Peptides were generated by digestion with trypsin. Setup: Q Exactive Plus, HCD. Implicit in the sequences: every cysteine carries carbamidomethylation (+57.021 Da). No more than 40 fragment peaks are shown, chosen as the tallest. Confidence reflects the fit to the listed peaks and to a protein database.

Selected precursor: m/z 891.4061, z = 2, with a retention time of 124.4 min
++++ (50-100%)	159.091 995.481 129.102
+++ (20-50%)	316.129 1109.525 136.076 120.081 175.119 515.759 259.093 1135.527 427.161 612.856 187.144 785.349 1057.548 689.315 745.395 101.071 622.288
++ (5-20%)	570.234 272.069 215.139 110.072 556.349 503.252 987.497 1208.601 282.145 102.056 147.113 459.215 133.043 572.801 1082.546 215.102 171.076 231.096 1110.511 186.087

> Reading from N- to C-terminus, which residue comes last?
Lysine, written K.

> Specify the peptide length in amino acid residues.
Residues: 14.

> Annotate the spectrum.
| m/z | ion |
|---|---|
| 147.113 | y1+ |
| 622.288 | y5+ |
| 785.349 | y6+ |
| 995.481 | y8+ |
| 1109.525 | y9+ |
| 1208.601 | y10+ |
| 259.093 | b2+ |
| 129.102 | y1-H2O+ |
| 427.161 | b3-H2O+ |
| 102.056 | a1+ |
| 231.096 | a2+ |
| 133.043 | C(cam) immonium |
| 136.076 | Y immonium |
| 159.091 | W immonium |

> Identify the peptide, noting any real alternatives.
EEWEVNPLYCDTVK
Probability: 0.99
Competing matches: -

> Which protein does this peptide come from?
Pseudokinase FAM20A (FAM20A, Q96MK3), residues 369 to 382.